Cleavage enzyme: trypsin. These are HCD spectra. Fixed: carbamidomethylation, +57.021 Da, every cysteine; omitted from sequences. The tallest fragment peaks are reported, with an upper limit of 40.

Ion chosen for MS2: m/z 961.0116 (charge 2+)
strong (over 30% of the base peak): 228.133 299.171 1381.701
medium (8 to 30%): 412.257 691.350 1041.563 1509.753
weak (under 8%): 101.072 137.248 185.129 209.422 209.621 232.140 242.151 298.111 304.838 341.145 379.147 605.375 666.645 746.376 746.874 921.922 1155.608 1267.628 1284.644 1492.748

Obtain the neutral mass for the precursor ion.
(m/z − 1.00728) × 2 = 1920.009 Da.

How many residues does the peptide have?
17 residues.

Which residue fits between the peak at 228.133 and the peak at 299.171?
Delta = 71.038; match: alanine (A) (residue mass 71.037).

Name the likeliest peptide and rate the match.
[Carbamyl]-AIALQPENPMAHFLLGR
Probability correct: 99%

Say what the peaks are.
Q immonium = 101.072 | internal-IA = 185.129 | b(2) = 228.133 | y(2) = 232.140 | internal-LQ = 242.151 | b(3) = 299.171 | internal-PEN = 341.145 | b(4) = 412.257 | y(5) = 605.375 | y(12)^2+ = 691.350 | y(13)-H2O^2+ = 746.376 | y(13)-NH3^2+ = 746.874 | y(9) = 1041.563 | y(10) = 1155.608 | y(11)-NH3 = 1267.628 | y(11) = 1284.644 | y(12) = 1381.701 | y(13) = 1509.753